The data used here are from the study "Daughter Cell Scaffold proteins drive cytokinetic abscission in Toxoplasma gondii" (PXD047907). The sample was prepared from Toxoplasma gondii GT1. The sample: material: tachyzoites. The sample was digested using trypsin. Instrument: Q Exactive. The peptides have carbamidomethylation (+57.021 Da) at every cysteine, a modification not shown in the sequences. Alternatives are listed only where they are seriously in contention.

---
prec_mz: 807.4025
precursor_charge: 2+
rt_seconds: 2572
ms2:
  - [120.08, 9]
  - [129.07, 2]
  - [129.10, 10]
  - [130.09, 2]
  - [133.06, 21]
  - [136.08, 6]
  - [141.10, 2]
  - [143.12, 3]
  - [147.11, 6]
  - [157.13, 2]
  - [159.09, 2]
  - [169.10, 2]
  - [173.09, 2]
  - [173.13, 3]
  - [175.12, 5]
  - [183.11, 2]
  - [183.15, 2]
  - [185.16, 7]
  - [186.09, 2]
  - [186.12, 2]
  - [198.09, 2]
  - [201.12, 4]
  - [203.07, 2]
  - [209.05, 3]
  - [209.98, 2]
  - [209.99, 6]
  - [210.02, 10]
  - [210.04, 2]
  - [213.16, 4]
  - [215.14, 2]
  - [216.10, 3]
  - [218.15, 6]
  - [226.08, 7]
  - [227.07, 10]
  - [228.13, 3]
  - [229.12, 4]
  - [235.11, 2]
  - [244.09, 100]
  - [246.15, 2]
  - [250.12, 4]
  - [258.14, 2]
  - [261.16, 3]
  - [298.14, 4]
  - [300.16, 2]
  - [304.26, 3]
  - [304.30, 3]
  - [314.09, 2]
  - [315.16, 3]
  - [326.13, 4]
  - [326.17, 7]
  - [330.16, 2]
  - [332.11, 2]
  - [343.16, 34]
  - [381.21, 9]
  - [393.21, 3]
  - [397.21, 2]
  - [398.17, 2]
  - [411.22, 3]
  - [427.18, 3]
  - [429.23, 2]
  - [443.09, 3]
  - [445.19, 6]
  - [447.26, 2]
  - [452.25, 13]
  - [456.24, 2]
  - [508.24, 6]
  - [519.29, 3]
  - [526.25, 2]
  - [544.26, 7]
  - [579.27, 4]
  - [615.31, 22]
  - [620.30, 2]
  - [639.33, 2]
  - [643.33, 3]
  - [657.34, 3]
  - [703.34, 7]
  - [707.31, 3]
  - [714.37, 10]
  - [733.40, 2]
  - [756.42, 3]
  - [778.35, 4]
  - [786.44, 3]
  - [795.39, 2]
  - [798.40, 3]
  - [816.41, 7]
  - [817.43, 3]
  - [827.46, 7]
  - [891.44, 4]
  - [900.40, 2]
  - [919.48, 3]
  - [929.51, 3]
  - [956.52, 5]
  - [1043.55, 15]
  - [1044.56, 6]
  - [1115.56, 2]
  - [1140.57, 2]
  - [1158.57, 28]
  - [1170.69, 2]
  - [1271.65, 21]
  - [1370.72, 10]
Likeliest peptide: DQVIDSELVYAYAK, probability 99%
Modifications: none
Mass error: -5.0 ppm
Share of listed intensity explained: 62%
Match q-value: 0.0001
Protein match: Clathrin heavy chain (TGGT1_290950, A0A125YSB0)
Location: 1205-1218
Organism: Toxoplasma gondii
Residues the ladder does not order: D1-Q2
Ions assigned: 129.10 y1-H2O; 130.09 y1-NH3; 136.08 immonium Y; 147.11 y1; 185.16 int. VI-CO; 201.12 y2-NH3; 203.07 int. DS; 213.16 int. VI; 216.10 a2; 218.15 y2; 226.08 b2-H2O; 227.07 b2-NH3; 228.13 int. QV; 229.12 int. ID; 235.11 int. YA; 244.09 b2; 315.16 a3; 326.13 b3-NH3; 330.16 int. SEL; 332.11 int. DSE; 343.16 b3; 381.21 y3; 398.17 int. YAY; 429.23 int. SELV; 445.19 int. IDSE; 447.26 int. LVYA; 452.25 y4; 456.24 b4; 615.31 y5; 714.37 y6; 798.40 precursor-H2O++; 827.46 y7; 956.52 y8; 1043.55 y9; 1158.57 y10; 1271.65 y11; 1370.72 y12